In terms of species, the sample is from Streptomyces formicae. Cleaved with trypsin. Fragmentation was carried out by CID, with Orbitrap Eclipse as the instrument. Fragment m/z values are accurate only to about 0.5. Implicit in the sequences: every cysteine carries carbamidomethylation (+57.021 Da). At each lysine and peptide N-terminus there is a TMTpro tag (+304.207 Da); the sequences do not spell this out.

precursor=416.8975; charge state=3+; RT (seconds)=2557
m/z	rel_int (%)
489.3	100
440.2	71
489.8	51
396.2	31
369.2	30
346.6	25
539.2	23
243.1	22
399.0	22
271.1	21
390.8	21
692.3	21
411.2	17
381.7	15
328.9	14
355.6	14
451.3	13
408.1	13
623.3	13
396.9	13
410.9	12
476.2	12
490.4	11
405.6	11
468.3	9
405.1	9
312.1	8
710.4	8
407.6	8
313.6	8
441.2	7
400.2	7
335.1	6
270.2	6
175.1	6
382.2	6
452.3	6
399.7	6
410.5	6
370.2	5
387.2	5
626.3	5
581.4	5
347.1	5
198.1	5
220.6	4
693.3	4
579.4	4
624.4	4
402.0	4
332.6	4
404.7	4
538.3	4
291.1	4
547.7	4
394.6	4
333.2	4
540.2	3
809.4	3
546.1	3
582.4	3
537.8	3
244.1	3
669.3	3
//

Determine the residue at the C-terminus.
It is arginine (R).

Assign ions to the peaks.
175.1: y1
312.1: y2
369.2: y3
440.2: y4
220.6: y4 2+
539.2: y5
270.2: y5 2+
626.3: y6
313.6: y6 2+
387.2: y7 2+
476.2: b2
623.3: b3
710.4: b4
355.6: b4 2+
809.4: b5
405.1: b5 2+
537.8: b8 2+
692.3: b4-H2O
346.6: b4-H2O 2+
396.2: b5-H2O 2+
411.2: precursor-H2O 3+
370.2: y3 isotope
441.2: y4 isotope
540.2: y5 isotope
624.4: b3 isotope

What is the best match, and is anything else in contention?
GNFSVAGHR (very high)

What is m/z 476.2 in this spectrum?
The ion b2 accounts for m/z 476.2: the first 2 residues (GN), charge 1+.

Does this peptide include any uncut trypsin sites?
None.

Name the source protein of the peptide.
Class E sortase (J4032_00225, A0ABY3WC57), residues 136 to 144; number of other genes with the same peptide: 1.